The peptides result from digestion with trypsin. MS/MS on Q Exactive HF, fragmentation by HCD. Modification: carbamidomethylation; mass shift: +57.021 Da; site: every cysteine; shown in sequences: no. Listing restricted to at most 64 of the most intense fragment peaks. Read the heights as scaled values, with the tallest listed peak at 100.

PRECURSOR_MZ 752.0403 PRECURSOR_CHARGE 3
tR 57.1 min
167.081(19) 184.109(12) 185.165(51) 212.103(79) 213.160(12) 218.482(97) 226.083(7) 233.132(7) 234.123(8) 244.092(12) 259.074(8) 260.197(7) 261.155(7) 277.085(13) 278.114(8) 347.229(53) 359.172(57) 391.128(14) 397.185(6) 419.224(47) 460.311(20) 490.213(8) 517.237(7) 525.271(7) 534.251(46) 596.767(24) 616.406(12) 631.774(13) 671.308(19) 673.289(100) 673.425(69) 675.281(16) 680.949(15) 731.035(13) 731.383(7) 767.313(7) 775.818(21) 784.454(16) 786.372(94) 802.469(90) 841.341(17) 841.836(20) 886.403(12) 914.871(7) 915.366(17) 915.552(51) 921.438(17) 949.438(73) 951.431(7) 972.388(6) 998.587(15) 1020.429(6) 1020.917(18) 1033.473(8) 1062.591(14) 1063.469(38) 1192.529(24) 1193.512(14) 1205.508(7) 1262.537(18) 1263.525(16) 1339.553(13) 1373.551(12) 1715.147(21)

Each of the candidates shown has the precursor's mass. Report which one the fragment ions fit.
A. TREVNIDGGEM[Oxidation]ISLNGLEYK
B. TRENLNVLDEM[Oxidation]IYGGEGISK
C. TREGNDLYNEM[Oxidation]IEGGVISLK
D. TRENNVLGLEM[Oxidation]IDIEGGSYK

TREGNDLYNEM[Oxidation]IEGGVISLK, listed as C.

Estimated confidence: confident
Peaks accounted for:
ion	m/z
y_2	260.197
y_3	347.229
y_4	460.311
y_6	616.406
y_7	673.425
y_8	802.469
y_9	915.552
y_10	1062.591
b_6	673.289
b_7	786.372
b_8	949.438
b_9	1063.469
b_10	1192.529
b_10^2	596.767
b_11	1339.553
y_8-18	784.454
y_10-64	998.587
a_8	921.438
internal VI-28	185.165
internal VI	213.160
internal NE-18	226.083
internal NE	244.092
internal EM[Oxidation]-18	259.074
internal EM[Oxidation]	277.085
internal YN	278.114
internal NEM[Oxidation]	391.128